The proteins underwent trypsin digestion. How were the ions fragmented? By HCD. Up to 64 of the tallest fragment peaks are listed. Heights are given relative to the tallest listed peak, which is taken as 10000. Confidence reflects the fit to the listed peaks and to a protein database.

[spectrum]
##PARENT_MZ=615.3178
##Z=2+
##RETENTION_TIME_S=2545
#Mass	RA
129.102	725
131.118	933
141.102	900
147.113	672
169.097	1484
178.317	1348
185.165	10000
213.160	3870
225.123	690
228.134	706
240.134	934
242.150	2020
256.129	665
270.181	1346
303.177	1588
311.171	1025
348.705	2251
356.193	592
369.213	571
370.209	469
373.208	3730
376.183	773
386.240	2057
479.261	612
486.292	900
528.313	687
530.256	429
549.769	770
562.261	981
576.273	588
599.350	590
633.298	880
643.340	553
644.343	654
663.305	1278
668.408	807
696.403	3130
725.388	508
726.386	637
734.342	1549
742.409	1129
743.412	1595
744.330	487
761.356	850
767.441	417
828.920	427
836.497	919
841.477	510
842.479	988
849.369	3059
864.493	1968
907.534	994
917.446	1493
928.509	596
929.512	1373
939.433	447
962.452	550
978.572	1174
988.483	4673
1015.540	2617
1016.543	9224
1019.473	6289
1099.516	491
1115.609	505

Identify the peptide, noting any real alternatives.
{"IQAGVQAWNDK": 0.99}

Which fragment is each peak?
y(9)+ 988.483, b(2)+ 242.150, y(8)+ 917.446, y(4)+ 562.261, y(5)+ 633.298, y(6)+ 761.356, y(3)+ 376.183, y(10)-H2O++ 549.769, y(1)-H2O+ 129.102, b(2)-NH3+ 225.123, y(1)+ 147.113, y(10)-NH3+ 1099.516, y(6)-NH3+ 744.330, b(4)+ 370.209
Likely interfering peptide: VIGLDASTGDQR, charge 2, m/z 616.32; its peaks: b(2)+ 213.160, b(3)+ 270.181, y(2)+ 303.177, y(5)+ 576.273, y(6)+ 663.305, y(7)+ 734.342, y(8)+ 849.369, y(9)+ 962.452, y(10)+ 1019.473